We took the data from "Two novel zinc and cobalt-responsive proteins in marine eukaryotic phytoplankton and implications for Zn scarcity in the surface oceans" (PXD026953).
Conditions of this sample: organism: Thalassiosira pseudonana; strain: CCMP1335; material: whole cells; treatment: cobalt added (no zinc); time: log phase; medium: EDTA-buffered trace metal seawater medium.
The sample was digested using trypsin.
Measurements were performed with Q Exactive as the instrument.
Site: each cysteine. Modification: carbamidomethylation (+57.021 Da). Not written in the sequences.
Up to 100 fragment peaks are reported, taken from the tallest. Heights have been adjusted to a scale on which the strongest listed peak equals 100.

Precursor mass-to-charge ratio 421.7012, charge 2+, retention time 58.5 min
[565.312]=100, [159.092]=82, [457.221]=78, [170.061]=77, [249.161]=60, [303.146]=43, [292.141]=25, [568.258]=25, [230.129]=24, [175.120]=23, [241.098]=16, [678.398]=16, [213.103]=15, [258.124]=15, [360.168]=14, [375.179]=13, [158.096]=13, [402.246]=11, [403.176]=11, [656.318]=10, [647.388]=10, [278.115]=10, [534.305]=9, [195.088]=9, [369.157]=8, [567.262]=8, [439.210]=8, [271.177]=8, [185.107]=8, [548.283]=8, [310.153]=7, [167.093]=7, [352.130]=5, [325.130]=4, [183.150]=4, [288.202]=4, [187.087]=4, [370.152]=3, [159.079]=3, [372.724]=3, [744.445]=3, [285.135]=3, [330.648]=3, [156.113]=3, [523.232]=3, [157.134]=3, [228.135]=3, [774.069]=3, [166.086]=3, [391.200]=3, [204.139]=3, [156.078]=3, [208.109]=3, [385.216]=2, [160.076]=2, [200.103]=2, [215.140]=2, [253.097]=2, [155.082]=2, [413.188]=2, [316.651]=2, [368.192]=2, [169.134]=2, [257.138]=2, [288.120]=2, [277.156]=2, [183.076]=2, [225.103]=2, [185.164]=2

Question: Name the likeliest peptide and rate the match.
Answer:
1. WAQPGHF (99%)

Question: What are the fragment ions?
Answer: 166.086 y1 +F | 303.146 y2 +H | 360.168 y3 +G | 457.221 y4 +P | 656.318 y6 +AQ | 258.124 b2 +WA | 285.135 y2-H2O | 439.210 y4-H2O | 568.258 y5-NH3 | 369.157 b3-NH3 | 523.232 b5-NH3 | 330.648 b6-NH3²⁺ | 230.129 a2 | 413.188 p-NH3²⁺ | 292.141 PGH internal | 159.092 immonium W

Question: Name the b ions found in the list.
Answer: b2.

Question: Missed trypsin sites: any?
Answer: It has none.

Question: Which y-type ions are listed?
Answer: y1, y2, y3, y4 and y6.